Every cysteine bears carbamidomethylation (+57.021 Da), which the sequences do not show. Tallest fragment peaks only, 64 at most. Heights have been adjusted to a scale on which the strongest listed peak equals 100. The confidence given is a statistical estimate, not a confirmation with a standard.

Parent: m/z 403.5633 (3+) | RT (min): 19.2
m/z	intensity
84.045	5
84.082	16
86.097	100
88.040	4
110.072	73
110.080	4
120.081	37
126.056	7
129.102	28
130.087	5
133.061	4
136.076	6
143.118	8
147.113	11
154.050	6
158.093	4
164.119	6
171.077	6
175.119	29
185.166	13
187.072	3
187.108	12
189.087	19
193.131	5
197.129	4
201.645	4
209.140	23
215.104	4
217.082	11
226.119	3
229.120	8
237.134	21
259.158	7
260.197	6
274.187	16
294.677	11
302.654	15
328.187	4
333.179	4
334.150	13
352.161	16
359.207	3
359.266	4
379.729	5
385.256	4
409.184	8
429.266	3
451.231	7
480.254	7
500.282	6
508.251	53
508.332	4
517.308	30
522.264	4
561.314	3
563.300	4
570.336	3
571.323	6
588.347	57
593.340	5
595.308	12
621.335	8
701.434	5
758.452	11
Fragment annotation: {"y1 +R": 175.119, "y2 +V": 274.187, "y3 2+ +K": 201.645, "y4 +D": 517.308, "y4 2+": 259.158, "y5 +A": 588.347, "y5 2+": 294.677, "y6 +I": 701.434, "y7 +G": 758.452, "y7 2+": 379.729, "y8 2+ +V": 429.266, "b2 +HV": 237.134, "b3 +D": 352.161, "b4 +V": 451.231, "b4 2+": 226.119, "b5 +G": 508.251, "b6 +I": 621.335, "y1-NH3": 158.093, "y3-NH3": 385.256, "y3-NH3 2+": 193.131, "y4-NH3": 500.282, "y5-H2O": 570.336, "y5-NH3": 571.323, "b3-H2O": 334.150, "a2": 209.140, "a5": 480.254, "a6": 593.340, "AD internal": 187.072, "VD-CO internal": 187.108, "VD internal": 215.104, "imm. K-NH3": 84.082, "imm. L/I": 86.097, "imm. D": 88.040, "imm. H": 110.072}
Best candidate: HVDVGIADKVR (secure, 99%)
Modified residues: none
Backbone bonds with an ion: 9 of 10
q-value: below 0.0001
From protein: Triosephosphate isomerase (EmuJ_000416400, A0A068XX27)
Location: 197-207

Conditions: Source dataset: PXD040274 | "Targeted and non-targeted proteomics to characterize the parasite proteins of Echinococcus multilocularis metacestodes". Derived from Echinococcus multilocularis. Recorded for this sample: material: metacestode vesicle tissue; method: nanoLC C18, Q Exactive, data-dependent label-free. The peptides come from proteins digested with trypsin. Which fragmentation method? HCD.